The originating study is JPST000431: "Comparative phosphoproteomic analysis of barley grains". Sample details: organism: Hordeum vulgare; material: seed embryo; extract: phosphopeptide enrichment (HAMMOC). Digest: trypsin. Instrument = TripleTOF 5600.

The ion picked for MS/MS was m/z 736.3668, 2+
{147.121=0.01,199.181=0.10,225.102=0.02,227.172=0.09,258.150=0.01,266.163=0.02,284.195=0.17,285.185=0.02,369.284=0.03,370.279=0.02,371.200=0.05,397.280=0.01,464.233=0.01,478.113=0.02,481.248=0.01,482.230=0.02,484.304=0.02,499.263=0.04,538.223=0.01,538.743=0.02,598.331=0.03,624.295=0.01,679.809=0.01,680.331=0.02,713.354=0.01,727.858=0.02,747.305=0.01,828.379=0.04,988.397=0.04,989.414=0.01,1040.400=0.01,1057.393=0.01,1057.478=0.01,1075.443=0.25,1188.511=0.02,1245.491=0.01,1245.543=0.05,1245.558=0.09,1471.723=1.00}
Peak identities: 371.200 is y3 | 499.263 is y4 | 598.331 is y5 | 713.354 is y6 | 828.379 is y7 | 988.397 is y8 | 1075.443 is y9 | 538.223 is y9++ | 1188.511 is y10 | 1245.558 is y11 | 679.809 is y12++ | 227.172 is b2 | 284.195 is b3 | 397.280 is b4 | 484.304 is b5 | 481.248 is y4-H2O | 482.230 is y4-NH3 | 199.181 is a2 | 369.284 is a4 | 727.858 is precursor-NH3++
Putative IDs: {"LLGISC(cam)DDVQSHK": 0.99}
Modifications: carbamidomethylation on C6
Calculated mass: 1470.7137 Da
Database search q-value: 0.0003
Measured neutral mass: 1470.719 Da